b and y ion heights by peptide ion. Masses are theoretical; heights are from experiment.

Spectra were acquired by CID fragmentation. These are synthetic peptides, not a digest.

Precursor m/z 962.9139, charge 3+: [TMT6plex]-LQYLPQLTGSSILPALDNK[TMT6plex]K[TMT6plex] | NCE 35
m/z=343.254 | rel_int=40 | label=b1
m/z=376.276 | rel_int=30 | label=y1
m/z=424.292 | rel_int=220 | label=y3^2+
m/z=471.313 | rel_int=100 | label=b2
m/z=481.805 | rel_int=20 | label=y4^2+
m/z=538.347 | rel_int=30 | label=y5^2+
m/z=573.866 | rel_int=10 | label=y6^2+
m/z=622.392 | rel_int=310 | label=y7^2+
m/z=634.376 | rel_int=260 | label=b3
m/z=678.934 | rel_int=110 | label=y8^2+
m/z=733.534 | rel_int=30 | label=y2
m/z=735.476 | rel_int=40 | label=y9^2+
m/z=747.460 | rel_int=889 | label=b4
m/z=778.992 | rel_int=30 | label=y10^2+
m/z=844.513 | rel_int=20 | label=b5
m/z=847.577 | rel_int=200 | label=y3
m/z=851.019 | rel_int=40 | label=y12^2+
m/z=901.543 | rel_int=90 | label=y13^2+
m/z=972.572 | rel_int=190 | label=b6
m/z=1022.114 | rel_int=10 | label=y15^2+
m/z=1070.641 | rel_int=639 | label=y16^2+
m/z=1075.688 | rel_int=60 | label=y5
m/z=1085.656 | rel_int=150 | label=b7
m/z=1127.183 | rel_int=90 | label=y17^2+
m/z=1146.725 | rel_int=50 | label=y6
m/z=1186.703 | rel_int=60 | label=b8
m/z=1208.714 | rel_int=60 | label=y18^2+
m/z=1243.725 | rel_int=999 | label=b9
m/z=1256.233 | rel_int=60 | label=b19^2+
m/z=1272.744 | rel_int=20 | label=y19^2+
m/z=1330.757 | rel_int=40 | label=b10
m/z=1356.861 | rel_int=210 | label=y8
m/z=1417.789 | rel_int=30 | label=b11
m/z=1469.946 | rel_int=30 | label=y9
m/z=1530.873 | rel_int=40 | label=b12
m/z=1556.978 | rel_int=20 | label=y10
m/z=1643.957 | rel_int=90 | label=b13
m/z=1701.031 | rel_int=20 | label=y12
m/z=1802.079 | rel_int=10 | label=y13

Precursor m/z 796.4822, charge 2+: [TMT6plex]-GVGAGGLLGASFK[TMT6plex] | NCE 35
m/z=287.192 | rel_int=230 | label=b1
m/z=376.276 | rel_int=310 | label=y1
m/z=386.260 | rel_int=300 | label=b2
m/z=443.282 | rel_int=260 | label=b3
m/z=514.319 | rel_int=370 | label=b4
m/z=523.344 | rel_int=340 | label=y2
m/z=571.340 | rel_int=180 | label=b5
m/z=603.856 | rel_int=10 | label=y11^2+
m/z=610.376 | rel_int=519 | label=y3
m/z=628.362 | rel_int=260 | label=b6
m/z=681.413 | rel_int=250 | label=y4
m/z=738.435 | rel_int=999 | label=y5
m/z=741.446 | rel_int=699 | label=b7
m/z=851.519 | rel_int=529 | label=y6
m/z=854.530 | rel_int=749 | label=b8
m/z=911.551 | rel_int=310 | label=b9
m/z=964.603 | rel_int=170 | label=y7
m/z=982.588 | rel_int=350 | label=b10
m/z=1021.624 | rel_int=230 | label=y8
m/z=1069.620 | rel_int=290 | label=b11
m/z=1078.646 | rel_int=569 | label=y9
m/z=1149.683 | rel_int=160 | label=y10
m/z=1206.704 | rel_int=609 | label=y11
m/z=1216.689 | rel_int=170 | label=b12
m/z=1305.773 | rel_int=80 | label=y12

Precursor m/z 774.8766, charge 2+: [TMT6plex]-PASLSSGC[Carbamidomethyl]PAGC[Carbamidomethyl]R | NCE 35
m/z=327.223 | rel_int=20 | label=b1
m/z=335.150 | rel_int=20 | label=y2
m/z=392.171 | rel_int=70 | label=y3
m/z=398.260 | rel_int=380 | label=b2
m/z=463.208 | rel_int=30 | label=y4
m/z=485.292 | rel_int=569 | label=b3
m/z=560.261 | rel_int=509 | label=y5
m/z=598.376 | rel_int=390 | label=b4
m/z=611.769 | rel_int=20 | label=y12^2+
m/z=685.408 | rel_int=440 | label=b5
m/z=720.292 | rel_int=410 | label=y6
m/z=777.313 | rel_int=10 | label=y7
m/z=829.462 | rel_int=190 | label=b7
m/z=864.345 | rel_int=400 | label=y8
m/z=951.377 | rel_int=979 | label=y9
m/z=989.492 | rel_int=999 | label=b8
m/z=1064.461 | rel_int=480 | label=y10
m/z=1086.545 | rel_int=20 | label=b9
m/z=1151.493 | rel_int=659 | label=y11
m/z=1157.582 | rel_int=310 | label=b10
m/z=1214.604 | rel_int=160 | label=b11
m/z=1222.530 | rel_int=240 | label=y12
m/z=1374.634 | rel_int=210 | label=b12

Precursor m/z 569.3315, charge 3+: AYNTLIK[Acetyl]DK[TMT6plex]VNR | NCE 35
m/z=175.119 | rel_int=80 | label=y1
m/z=235.108 | rel_int=120 | label=b2
m/z=289.162 | rel_int=60 | label=y2
m/z=349.151 | rel_int=50 | label=b3
m/z=373.248 | rel_int=170 | label=y4^2+
m/z=388.230 | rel_int=60 | label=y3
m/z=423.740 | rel_int=30 | label=b7^2+
m/z=430.761 | rel_int=290 | label=y5^2+
m/z=450.198 | rel_int=70 | label=b4
m/z=481.253 | rel_int=50 | label=b8^2+
m/z=515.814 | rel_int=529 | label=y6^2+
m/z=563.282 | rel_int=450 | label=b5
m/z=572.356 | rel_int=40 | label=y7^2+
m/z=628.898 | rel_int=470 | label=y8^2+
m/z=659.882 | rel_int=150 | label=b9^2+
m/z=676.366 | rel_int=170 | label=b6
m/z=679.422 | rel_int=460 | label=y9^2+
m/z=709.416 | rel_int=519 | label=b10^2+
m/z=736.443 | rel_int=999 | label=y10^2+
m/z=745.488 | rel_int=70 | label=y4
m/z=766.438 | rel_int=290 | label=b11^2+
m/z=817.975 | rel_int=30 | label=y11^2+
m/z=846.472 | rel_int=30 | label=b7
m/z=860.515 | rel_int=30 | label=y5
m/z=961.499 | rel_int=20 | label=b8